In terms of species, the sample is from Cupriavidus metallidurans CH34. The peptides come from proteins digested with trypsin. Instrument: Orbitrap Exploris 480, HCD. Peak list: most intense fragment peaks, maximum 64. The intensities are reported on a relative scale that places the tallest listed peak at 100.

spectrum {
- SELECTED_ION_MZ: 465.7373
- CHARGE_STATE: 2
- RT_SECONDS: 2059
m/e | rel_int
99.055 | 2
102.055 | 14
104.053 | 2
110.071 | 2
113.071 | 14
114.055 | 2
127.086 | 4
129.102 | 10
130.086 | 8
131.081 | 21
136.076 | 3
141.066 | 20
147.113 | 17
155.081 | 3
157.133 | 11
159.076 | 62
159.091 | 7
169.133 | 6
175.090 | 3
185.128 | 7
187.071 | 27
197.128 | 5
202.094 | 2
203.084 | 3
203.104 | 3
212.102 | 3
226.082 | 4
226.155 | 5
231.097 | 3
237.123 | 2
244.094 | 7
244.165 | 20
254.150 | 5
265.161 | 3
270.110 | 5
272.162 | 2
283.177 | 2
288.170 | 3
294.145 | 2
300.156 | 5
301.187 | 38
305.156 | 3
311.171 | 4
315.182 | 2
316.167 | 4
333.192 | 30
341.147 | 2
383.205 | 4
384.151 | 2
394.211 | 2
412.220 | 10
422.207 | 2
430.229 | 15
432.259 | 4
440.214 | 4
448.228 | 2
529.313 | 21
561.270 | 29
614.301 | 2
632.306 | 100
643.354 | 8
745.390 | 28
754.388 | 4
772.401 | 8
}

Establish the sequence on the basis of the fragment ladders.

Precursor neutral mass is 929.460 Da (m/z 465.7373, charge state 2+).

y series, C-terminal end first, starting from the mass of water plus a proton (19.018):
y1 147.113: +128.095 = K
y2 333.192: +186.079 = W
y3 432.259: +99.067 = V
y4 529.313: +97.054 = P
y5 643.354: +114.041 = N
y6 772.401: +129.047 = E
Spacing between the final y ion and MH+: 158.07 = a mass that would fit A + S, or G + T

Result: [158.07 Da]ENPVWK, incomplete where a mass is shown.

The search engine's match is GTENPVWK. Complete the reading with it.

- GT: calculated 158.069, observed 158.07
Calculated mass 929.461 Da; observed 929.460 Da.

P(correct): 99%
Peak labels: Imm-E = 102.055; y1-18 = 129.102; y1-17 = 130.086; a2 = 131.081; b2-18 = 141.066; y1 = 147.113; b2 = 159.076; Imm-W = 159.091; y4^2+ = 265.161; b3-18 = 270.110; internal-NPV = 311.171; y2-18 = 315.182; y2-17 = 316.167; y2 = 333.192; internal-ENP = 341.147; internal-PVW = 383.205; b4-18 = 384.151; y3 = 432.259; internal-ENPV = 440.214; y4 = 529.313; y5 = 643.354; y6-18 = 754.388; y6 = 772.401